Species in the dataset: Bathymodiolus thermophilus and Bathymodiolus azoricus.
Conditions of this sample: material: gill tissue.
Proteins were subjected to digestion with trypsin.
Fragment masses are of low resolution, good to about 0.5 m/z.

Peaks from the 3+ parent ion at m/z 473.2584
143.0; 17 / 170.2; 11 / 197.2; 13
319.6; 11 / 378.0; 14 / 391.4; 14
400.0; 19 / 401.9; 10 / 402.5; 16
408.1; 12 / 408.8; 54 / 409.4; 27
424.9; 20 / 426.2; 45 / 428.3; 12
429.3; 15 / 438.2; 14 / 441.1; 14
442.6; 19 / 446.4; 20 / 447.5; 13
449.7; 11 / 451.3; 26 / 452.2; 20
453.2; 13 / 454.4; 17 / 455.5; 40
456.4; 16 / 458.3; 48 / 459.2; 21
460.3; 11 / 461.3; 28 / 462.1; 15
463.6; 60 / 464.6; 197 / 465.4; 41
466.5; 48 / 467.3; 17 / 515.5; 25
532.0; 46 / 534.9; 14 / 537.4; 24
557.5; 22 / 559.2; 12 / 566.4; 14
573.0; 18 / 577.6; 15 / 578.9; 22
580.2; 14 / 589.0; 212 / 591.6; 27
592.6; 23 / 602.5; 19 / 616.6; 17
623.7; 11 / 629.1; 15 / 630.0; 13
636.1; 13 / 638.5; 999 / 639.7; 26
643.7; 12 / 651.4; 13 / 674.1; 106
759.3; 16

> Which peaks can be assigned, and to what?
408.8 [y7++] | 458.3 [y8++] | 532.0 [y9++] | 589.0 [y10++] | 638.5 [y11++] | 674.1 [y12++] | 451.3 [y4-H2O]

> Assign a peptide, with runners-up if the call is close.
AAVNFVLSFAHNK, confident

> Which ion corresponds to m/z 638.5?
The peak at m/z 638.5 belongs to y11++, i.e. the last 11 residues (VNFVLSFAHNK), charge 2+.

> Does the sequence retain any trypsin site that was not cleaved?
Missed cleavages: none.